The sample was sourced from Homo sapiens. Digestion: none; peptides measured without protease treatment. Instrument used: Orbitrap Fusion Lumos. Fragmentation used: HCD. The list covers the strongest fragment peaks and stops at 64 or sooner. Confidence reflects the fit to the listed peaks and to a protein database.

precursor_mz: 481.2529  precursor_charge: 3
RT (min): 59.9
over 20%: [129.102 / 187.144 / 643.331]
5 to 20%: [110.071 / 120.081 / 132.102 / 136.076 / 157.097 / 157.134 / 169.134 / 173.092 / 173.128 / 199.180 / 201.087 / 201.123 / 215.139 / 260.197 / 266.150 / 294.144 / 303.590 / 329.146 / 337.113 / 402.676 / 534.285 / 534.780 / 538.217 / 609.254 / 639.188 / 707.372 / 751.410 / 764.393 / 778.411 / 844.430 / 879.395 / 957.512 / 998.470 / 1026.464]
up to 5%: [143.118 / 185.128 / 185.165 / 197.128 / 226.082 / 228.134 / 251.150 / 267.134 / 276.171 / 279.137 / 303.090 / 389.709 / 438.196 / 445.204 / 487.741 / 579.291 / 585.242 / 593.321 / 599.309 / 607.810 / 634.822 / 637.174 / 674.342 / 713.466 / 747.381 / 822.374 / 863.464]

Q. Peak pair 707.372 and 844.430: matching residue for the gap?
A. Observed difference: 137.058. Matching residue: histidine (H). Residue mass: 137.059.

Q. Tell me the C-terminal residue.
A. Leucine or isoleucine (L/I)

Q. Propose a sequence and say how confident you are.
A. GVAEQLHNEGFKL - high, 99%

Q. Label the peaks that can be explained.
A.
129.102  a2+
643.331  y11++
157.097  b2+
844.430  y7+
120.081  imm F
260.197  y2+
173.092  int. AE-CO
329.146  int. AEQ
957.512  y8+
201.087  int. AE
534.780  y9-NH3++
132.102  y1+
110.071  imm H
707.372  y6+
534.285  y9-H2O++
607.810  y10++
276.171  int. FK
228.134  b3+
251.150  int. LH
634.822  y11-NH3++

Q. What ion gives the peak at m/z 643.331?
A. m/z 643.331 is labelled y11++, which refers to the last 11 residues (AEQLHNEGFKL), charge 2+.

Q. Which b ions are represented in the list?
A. b2 and b3.

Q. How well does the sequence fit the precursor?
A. The computed m/z is 481.2527; the error is therefore +0.5 ppm.